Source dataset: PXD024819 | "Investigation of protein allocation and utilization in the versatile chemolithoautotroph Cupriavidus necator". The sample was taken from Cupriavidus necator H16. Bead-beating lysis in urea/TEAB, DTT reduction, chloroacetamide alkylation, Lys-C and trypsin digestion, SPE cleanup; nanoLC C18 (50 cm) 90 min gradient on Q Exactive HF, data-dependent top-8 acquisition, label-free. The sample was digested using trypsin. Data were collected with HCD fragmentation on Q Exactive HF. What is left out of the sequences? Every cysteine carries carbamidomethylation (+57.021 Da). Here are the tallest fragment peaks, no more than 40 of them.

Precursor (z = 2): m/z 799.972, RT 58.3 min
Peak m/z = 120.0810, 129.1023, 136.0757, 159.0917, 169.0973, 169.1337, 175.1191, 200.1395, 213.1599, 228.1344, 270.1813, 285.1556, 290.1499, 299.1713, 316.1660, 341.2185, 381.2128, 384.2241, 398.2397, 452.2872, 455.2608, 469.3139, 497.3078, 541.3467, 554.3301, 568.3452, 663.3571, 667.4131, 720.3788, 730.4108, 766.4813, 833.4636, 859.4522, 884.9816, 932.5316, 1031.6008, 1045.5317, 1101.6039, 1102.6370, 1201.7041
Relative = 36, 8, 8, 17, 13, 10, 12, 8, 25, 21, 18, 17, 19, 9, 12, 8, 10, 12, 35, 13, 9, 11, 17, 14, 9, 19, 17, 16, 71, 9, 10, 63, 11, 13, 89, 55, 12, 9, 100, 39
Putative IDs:
1. LGVQVAVVIGGGNIFR 0.98
Calculated monoisotopic mass: 1597.9304 Da
Share of listed intensity explained: 78%
Bonds covered: 9 of 15
From protein: Uridylate kinase (pyrH, Q0KA18)
Fragment ions:
y1: 175.12
y6: 663.36
y7: 720.38
y8: 833.46
y9: 932.53
y10: 1031.60
y11: 1102.64
y12: 1201.70
b3: 270.18
b4: 398.24
b5: 497.31
b6: 568.35
b7: 667.41
b8: 766.48
b4-17: 381.21
a5: 469.31
internal VQ-28: 200.14
internal VI: 213.16
internal VQ: 228.13
internal GVQ: 285.16
internal QVA: 299.17
internal GVQV: 384.22
imm. F: 120.08